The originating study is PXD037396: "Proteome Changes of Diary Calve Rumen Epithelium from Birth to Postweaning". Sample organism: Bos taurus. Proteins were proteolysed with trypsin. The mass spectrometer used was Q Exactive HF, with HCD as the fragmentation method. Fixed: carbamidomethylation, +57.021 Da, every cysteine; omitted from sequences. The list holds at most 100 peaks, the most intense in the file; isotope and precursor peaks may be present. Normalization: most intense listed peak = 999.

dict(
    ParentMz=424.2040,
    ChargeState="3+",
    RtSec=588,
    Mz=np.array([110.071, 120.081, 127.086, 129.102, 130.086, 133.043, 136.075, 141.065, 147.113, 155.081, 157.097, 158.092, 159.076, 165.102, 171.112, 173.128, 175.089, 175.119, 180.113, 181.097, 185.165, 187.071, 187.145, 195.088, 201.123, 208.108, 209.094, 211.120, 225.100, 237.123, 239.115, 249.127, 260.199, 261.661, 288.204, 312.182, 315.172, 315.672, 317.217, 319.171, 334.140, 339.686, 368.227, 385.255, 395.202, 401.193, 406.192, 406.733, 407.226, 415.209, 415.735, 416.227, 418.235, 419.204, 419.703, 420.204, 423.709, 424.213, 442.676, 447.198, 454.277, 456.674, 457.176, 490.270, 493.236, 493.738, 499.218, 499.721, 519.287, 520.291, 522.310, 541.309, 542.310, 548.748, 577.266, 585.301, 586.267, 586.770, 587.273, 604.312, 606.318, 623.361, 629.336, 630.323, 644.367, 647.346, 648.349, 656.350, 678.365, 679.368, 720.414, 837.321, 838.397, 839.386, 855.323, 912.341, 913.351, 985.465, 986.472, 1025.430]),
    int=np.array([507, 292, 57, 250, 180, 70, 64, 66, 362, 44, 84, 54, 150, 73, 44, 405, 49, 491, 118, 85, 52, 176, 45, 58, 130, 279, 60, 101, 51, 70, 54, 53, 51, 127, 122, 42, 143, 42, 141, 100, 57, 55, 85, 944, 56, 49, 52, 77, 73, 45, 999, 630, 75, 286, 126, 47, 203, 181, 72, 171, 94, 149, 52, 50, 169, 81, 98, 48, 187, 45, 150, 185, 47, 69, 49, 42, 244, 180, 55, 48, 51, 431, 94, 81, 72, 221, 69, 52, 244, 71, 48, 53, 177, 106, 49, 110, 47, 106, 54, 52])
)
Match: VGEFCHSHGIK
How sure: 99%
Mods: only the fixed ones; Monoisotopic mass: 1269.5924 Da; Backbone bonds with an ion: 10 of 10; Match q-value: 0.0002; Source protein: Ubiquitin-like modifier-activating enzyme 1 (UBA1, A3KMV5); Species: Bos taurus; Neutral mass: 1269.590 Da
Annotation:
- 147.11: y1
- 260.20: y2
- 317.22: y3
- 454.28: y4
- 541.31: y5
- 678.37: y6
- 339.69: y6++
- 838.40: y7
- 985.47: y8
- 493.24: y8++
- 586.27: y10++
- 157.10: b2
- 130.09: y1-NH3
- 548.75: y9-H2O++
- 577.27: y10-H2O++
- 129.10: a2
- 334.14: int. GEF
- 395.20: int. SHGI
- 110.07: imm. H
- 120.08: imm. F
- 133.04: imm. C(cam)
- 493.74: y8++ iso1
- 542.31: y5 iso1
- 586.77: y10++ iso1
- 587.27: y10++ iso2
- 679.37: y6 iso1
- 986.47: y8 iso1